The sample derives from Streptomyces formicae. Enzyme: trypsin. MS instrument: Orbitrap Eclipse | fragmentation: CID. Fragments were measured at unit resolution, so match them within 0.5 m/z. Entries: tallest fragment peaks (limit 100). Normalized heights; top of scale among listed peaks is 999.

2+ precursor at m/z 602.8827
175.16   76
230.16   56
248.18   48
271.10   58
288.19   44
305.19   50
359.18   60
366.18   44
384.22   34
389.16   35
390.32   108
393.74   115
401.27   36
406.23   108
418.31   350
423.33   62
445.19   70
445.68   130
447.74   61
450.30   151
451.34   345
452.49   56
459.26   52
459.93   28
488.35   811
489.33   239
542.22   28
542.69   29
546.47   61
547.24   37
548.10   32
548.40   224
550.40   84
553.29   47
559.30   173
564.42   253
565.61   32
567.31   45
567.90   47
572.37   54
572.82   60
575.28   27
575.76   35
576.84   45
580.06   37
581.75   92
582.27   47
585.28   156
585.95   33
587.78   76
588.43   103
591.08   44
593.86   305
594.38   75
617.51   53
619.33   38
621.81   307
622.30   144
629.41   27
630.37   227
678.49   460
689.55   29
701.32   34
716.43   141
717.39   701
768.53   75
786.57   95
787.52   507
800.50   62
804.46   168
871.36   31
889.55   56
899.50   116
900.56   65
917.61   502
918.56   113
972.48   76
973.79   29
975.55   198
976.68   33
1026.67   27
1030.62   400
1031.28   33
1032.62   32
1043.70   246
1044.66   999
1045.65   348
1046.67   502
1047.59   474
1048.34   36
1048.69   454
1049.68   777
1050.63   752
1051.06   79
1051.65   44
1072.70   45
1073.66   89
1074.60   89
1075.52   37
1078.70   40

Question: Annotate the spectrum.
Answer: y1 175.16; y2 288.19; y3 401.27; y4 488.35; y6 716.43; y7 787.52; b1 418.31; b2 489.33; b3 588.43; b4 717.39; b5 804.46; b6 917.61; b7 1030.62; y3-NH3 384.22; b6-H2O 899.50; a1 390.32; a6 889.55; p-H2O 2+ 593.86; b6-H2O M+1 900.56; b6 M+1 918.56

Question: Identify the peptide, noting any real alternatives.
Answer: [+304.2071]-LAVESLLR, probability 99%

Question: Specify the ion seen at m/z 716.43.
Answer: Assignment for m/z 716.43: y6, i.e. the last 6 residues (VESLLR), charge 1+.